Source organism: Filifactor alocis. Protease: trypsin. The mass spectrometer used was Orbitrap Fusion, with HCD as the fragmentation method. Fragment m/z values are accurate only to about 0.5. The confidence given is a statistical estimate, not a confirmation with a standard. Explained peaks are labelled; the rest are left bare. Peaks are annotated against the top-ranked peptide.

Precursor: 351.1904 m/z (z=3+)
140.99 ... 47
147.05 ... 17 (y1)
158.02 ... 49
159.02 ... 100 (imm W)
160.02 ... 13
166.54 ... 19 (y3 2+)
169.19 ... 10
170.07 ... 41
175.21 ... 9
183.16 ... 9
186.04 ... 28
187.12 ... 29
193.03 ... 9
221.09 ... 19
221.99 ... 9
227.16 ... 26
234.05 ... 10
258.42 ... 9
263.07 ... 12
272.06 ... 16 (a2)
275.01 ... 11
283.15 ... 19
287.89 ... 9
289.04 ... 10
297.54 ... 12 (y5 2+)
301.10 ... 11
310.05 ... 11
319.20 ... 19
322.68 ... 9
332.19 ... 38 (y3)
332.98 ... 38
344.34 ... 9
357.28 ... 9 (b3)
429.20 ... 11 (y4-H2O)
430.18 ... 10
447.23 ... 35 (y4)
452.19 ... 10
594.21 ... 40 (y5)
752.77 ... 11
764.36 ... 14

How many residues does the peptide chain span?
A total of 9 residues.

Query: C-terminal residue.
That is lysine (K).

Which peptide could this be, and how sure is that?
IWGTFDGKK (99%)

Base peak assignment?
The peak at m/z 159.02 belongs to imm W, i.e. the immonium ion of tryptophan.

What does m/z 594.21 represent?
The identity of the m/z 594.21 peak is y5: the last 5 residues (FDGKK), charge 1+.